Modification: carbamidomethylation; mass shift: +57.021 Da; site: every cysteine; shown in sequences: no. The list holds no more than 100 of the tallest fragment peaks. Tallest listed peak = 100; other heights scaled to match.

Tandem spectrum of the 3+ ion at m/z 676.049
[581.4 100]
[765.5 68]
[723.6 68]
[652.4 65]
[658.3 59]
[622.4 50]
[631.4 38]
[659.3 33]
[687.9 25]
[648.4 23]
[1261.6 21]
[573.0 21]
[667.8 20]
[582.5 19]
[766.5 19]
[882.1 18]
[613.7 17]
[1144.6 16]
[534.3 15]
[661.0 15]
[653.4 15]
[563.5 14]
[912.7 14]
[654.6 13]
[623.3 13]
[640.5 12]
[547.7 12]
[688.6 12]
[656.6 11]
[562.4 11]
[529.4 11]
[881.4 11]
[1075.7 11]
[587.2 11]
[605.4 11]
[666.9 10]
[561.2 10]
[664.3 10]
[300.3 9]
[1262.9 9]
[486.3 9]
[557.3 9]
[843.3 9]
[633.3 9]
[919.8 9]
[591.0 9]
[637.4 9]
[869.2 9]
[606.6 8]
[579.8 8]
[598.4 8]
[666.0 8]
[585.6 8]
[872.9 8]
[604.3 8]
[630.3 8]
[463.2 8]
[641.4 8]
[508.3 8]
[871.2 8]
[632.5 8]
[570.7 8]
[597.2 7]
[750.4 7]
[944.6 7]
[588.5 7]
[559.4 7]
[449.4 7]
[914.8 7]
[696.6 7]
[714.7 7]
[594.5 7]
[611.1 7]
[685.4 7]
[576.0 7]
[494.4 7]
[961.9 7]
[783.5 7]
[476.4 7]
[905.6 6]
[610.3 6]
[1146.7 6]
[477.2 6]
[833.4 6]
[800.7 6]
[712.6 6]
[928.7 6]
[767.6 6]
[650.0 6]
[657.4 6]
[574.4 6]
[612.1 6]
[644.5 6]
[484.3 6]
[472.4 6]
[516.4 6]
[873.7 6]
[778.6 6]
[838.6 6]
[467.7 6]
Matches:
  WLYAPTTLESVIAPPLVR - almost certain, 99%
Modifications: none
Theoretical neutral mass: 2025.1299 Da
Bonds covered: 10 of 17
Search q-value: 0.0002
Species: Myxococcus xanthus
Stretches of unproven order: W1-L2, P5-T6, L8-E9, S10-V11, P15-R18
Peak annotations:
- b2, 300.3
- b3, 463.2
- y9++, 476.4
- y4, 484.3
- b9-H2O++, 529.4
- b4, 534.3
- b10-H2O++, 573.0
- y5, 581.4
- y5 isotope, 582.5
- b11-H2O++, 622.4
- b11++, 631.4
- y12++, 648.4
- y6, 652.4
- y6 isotope, 653.4
- b12++, 687.9
- b13++, 723.6
- y7, 765.5
- y7 isotope, 766.5
- b7, 833.4
- b10-H2O, 1144.6
- b11, 1261.6

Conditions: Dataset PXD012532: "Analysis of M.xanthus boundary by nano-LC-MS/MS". The analysed material came from Myxococcus xanthus DK 1622. Experimental condition: strain: DK1622; material: colony cells from interaction zone; medium: CTT agar (1.5%); pairing: wild type with wild type (non-boundary); genotype: wild type. enzyme=trypsin. The peptide ions were fragmented by CID; the mass spectrometer was LTQ Orbitrap Velos. The fragment scans are low resolution (about ±0.5 m/z).